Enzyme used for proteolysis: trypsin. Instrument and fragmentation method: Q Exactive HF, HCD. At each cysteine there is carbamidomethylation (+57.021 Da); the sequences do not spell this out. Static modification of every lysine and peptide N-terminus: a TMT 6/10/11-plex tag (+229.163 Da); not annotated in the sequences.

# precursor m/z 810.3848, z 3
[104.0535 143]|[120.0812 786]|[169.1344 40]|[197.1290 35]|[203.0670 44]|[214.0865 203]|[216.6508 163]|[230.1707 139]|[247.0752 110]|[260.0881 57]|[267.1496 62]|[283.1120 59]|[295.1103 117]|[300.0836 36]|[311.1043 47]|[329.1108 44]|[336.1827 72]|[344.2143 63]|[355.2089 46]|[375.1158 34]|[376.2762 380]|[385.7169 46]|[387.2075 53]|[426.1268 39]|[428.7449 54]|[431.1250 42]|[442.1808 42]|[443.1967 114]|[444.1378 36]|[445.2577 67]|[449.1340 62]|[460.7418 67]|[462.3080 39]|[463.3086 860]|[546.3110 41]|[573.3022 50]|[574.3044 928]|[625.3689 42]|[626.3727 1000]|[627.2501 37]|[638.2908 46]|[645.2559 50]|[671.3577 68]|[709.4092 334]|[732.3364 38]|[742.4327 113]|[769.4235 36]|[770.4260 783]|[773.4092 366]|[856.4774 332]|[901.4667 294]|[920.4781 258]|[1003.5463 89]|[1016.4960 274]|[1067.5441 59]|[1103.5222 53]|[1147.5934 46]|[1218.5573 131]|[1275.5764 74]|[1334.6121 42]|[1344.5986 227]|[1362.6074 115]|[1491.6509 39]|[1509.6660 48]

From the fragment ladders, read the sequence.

The neutral mass calculated from the precursor m/z 810.3848 and charge 3+ is 2428.133 Da.

Reading the y ions from the C-terminus, with water plus a proton (19.018) as the start:
y1 376.2762: +357.2584 = K(+229.16)
y2 463.3086: +87.0324 = S
y3 626.3727: +163.0641 = Y
y4 773.4092: +147.0365 = M(+15.99)
y5 920.4781: +147.0689 = F
y6 1067.5441: +147.0660 = F
Gap between the last y ion and the whole peptide (MH+): 1361.60 = a gap, left open

b series, N-terminal residue first, counted from a proton (1.007):
b1 344.2143: +343.2070 = N with the terminal +229.16
b2 445.2577: +101.0434 = T
b3 574.3044: +129.0467 = E
b4 671.3577: +97.0533 = P
b5 770.4260: +99.0683 = V
b6 901.4667: +131.0407 = M
b7 1016.4960: +115.0293 = D
b8 1103.5222: +87.0262 = S
b9 1218.5573: +115.0351 = D
b10 1275.5764: +57.0191 = G
b11 1362.6074: +87.0310 = S
b12 1509.6660: +147.0586 = F

The peptide in the match is NTEPVMDSDGSFFM[Oxidation]YSK, at 2428.133 Da by calculation.

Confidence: 0.99
Ions assigned:
| m/z | ion |
|---|---|
| 376.2762 | y1 |
| 463.3086 | y2 |
| 626.3727 | y3 |
| 773.4092 | y4 |
| 387.2075 | y4++ |
| 920.4781 | y5 |
| 460.7418 | y5++ |
| 1067.5441 | y6 |
| 344.2143 | b1 |
| 445.2577 | b2 |
| 574.3044 | b3 |
| 671.3577 | b4 |
| 770.4260 | b5 |
| 901.4667 | b6 |
| 1016.4960 | b7 |
| 1103.5222 | b8 |
| 1218.5573 | b9 |
| 1275.5764 | b10 |
| 1362.6074 | b11 |
| 1509.6660 | b12 |
| 709.4092 | y4-CH4SO |
| 355.2089 | y4-CH4SO++ |
| 856.4774 | y5-CH4SO |
| 428.7449 | y5-CH4SO++ |
| 1003.5463 | y6-CH4SO |
| 1147.5934 | y8-CH4SO |
| 1344.5986 | b11-H2O |
| 546.3110 | a3 |
| 742.4327 | a5 |
| 1334.6121 | a11 |
| 169.1344 | internal PV-CO |
| 197.1290 | internal PV |
| 203.0670 | internal DS |
| 247.0752 | internal MD |
| 260.0881 | internal SDG |
| 283.1120 | internal M[Oxidation]Y-CO |
| 295.1103 | internal FM[Oxidation] |
| 311.1043 | internal M[Oxidation]Y |
| 375.1158 | internal DSDG |
| 442.1808 | internal FFM[Oxidation] |
| 443.1967 | internal PVMD |
| 449.1340 | internal MDSD |
| 645.2559 | internal PVMDSD |
| 104.0535 | imm M |
| 120.0812 | imm F |
| 230.1707 | cleaved tag |